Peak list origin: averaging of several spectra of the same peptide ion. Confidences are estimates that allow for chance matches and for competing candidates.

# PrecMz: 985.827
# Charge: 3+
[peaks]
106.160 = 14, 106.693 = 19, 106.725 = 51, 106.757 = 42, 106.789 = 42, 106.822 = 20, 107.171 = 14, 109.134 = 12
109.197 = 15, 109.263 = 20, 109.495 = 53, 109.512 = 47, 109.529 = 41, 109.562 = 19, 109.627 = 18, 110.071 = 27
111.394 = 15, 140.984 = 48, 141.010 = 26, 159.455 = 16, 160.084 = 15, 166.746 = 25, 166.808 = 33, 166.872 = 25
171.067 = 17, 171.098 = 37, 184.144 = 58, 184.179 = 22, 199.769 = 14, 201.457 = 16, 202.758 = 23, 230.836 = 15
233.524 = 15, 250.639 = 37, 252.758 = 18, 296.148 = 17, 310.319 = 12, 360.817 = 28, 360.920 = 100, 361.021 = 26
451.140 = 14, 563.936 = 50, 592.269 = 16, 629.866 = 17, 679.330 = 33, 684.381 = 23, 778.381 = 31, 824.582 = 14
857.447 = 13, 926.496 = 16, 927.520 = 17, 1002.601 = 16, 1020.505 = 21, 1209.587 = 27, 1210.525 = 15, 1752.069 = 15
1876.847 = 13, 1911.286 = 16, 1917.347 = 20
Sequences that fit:
  [iTRAQ8plex]-GDDSVLQ[Deamidated]FGGGTLGHPWGNAPGAVANR, 0.90
Calculated monoisotopic mass: 2954.4578 Da; Share of listed intensity explained: 14%; Source protein: Ribulose bisphosphate carboxylase large chain (rbcL, O03042); Location: 395-421; Organism: Arabidopsis thaliana
Assignments:
ion	m/z
imm H	110.07
b3	592.27
b4	679.33
y7	684.38
b5	778.38
y18-H2O++	857.45
y10	926.50
b7	1020.51
y12	1209.59

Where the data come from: The sample material stems from Arabidopsis thaliana. Fragmentation used: HCD.